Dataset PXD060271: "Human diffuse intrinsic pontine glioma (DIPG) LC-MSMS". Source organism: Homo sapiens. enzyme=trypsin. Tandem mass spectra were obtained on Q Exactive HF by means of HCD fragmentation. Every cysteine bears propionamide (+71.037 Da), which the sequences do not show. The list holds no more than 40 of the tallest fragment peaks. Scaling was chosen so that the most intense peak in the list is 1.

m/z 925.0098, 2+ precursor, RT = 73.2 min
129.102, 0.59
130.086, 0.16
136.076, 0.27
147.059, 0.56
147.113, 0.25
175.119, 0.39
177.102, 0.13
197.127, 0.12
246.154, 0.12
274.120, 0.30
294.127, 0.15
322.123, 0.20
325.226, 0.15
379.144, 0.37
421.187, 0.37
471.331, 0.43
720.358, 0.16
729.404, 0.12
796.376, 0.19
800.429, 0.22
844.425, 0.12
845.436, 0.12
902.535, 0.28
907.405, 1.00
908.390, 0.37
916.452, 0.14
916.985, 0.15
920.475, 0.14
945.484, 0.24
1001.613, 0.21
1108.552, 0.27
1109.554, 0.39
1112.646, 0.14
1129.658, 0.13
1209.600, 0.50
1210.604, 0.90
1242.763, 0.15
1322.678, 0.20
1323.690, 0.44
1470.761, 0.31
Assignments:
147.113 y1+ +K
902.535 y9+
1001.613 y10+ +V
1129.658 y11+ +Q
1242.763 y12+ +L
720.358 b6+
129.102 y1-H2O+
130.086 y1-NH3+
1112.646 y11-NH3+
1470.761 b14-H2O+
What it could be:
1) FDSEKLQVGQGVSLTLK - very likely
Modified residues: none
Mass error: +3.1 ppm
Cleavages seen: 5 of 16
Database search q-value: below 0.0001
Species: Homo sapiens